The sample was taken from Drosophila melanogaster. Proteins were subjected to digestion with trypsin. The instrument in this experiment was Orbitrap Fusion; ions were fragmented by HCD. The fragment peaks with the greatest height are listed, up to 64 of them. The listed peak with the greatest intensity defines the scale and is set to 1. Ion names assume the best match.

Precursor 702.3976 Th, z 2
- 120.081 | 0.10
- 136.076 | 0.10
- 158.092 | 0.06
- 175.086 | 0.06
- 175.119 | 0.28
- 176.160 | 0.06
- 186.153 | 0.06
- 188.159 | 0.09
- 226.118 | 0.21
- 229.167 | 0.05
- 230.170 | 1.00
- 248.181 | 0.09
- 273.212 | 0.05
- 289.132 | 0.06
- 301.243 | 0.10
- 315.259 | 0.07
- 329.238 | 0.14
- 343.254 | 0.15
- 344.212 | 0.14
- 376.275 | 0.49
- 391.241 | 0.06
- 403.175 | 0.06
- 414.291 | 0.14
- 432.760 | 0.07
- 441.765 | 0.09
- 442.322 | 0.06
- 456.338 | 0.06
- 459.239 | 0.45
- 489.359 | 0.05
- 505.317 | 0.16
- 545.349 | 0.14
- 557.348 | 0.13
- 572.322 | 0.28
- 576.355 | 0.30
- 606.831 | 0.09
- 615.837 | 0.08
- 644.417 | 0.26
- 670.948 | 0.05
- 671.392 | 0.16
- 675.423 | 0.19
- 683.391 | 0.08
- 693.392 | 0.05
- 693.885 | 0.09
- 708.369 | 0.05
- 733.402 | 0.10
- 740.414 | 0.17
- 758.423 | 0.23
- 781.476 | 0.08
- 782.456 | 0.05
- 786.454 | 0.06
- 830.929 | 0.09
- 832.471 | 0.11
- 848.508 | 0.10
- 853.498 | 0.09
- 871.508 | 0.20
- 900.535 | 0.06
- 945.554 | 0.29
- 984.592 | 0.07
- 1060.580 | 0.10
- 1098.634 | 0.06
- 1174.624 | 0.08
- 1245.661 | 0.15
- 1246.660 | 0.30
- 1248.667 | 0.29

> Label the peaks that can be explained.
y1-NH3	158.092
y1	175.119
cleaved tag	230.170
y2-NH3	289.132
b1	344.212
y3-NH3	403.175
b2	459.239
b3	572.322
b4	671.392
precursor-H2O 2+	693.392
precursor-NH3 2+	693.885
y6	733.402
b5-H2O	740.414
b5	758.423
y7	832.471
b6-H2O	853.498
b6	871.508
y8	945.554
b7	984.592
y9	1060.580
b8	1098.634

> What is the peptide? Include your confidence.
(+229.16)-NDIVSLLNMR
Confidence: high, 99%